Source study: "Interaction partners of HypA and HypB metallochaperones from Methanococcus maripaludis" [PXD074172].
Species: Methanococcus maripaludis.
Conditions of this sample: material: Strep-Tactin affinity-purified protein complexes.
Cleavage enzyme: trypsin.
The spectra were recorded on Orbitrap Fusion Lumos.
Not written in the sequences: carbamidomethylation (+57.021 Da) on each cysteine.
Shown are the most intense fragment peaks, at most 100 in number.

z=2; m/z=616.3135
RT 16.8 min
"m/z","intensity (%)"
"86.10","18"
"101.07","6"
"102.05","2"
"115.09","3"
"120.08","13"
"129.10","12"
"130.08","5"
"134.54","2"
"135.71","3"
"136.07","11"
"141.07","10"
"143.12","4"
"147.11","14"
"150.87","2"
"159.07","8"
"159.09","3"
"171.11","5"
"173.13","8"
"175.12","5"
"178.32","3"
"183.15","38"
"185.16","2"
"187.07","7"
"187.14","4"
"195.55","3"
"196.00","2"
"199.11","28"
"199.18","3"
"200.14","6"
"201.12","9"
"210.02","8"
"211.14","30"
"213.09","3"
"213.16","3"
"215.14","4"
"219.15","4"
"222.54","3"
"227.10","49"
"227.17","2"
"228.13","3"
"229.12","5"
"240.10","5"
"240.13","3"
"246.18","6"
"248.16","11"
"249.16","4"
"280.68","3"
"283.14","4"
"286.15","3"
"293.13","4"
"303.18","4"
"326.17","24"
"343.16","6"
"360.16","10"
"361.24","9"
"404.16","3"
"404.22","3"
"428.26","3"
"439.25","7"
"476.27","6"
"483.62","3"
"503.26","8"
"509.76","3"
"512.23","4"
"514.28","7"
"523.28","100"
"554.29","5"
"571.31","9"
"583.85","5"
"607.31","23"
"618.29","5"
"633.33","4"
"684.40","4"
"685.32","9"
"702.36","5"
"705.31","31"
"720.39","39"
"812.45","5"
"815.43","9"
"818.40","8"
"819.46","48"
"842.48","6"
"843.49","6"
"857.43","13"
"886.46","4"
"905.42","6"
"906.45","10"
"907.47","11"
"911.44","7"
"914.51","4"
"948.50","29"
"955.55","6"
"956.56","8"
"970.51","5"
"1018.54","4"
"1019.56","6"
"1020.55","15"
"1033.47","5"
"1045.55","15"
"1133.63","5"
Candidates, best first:
  ADPEVLMDITK [0.99]
Modifications: none
Error: -3.4 ppm
Matched intensity: 42%
Backbone bonds with an ion: 9 of 10
Observed mass: 1230.612 Da
Order taken from the database: A1-D2
Peaks accounted for: 523.28 (y9 2+); 819.46 (y7); 720.39 (y6); 948.50 (y8); 326.17 (PEV internal); 607.31 (y5); 86.10 (immonium L/I); 1045.55 (y9); 147.11 (y1); 129.10 (y1-H2O); 248.16 (y2); 360.16 (LMD internal); 361.24 (y3); 685.32 (PEVLMD internal); 159.07 (a2); 187.07 (b2); 514.28 (y9-H2O 2+); 439.25 (PEVL internal); 476.27 (y4); 130.08 (y1-NH3); 512.23 (b5); 102.05 (immonium E)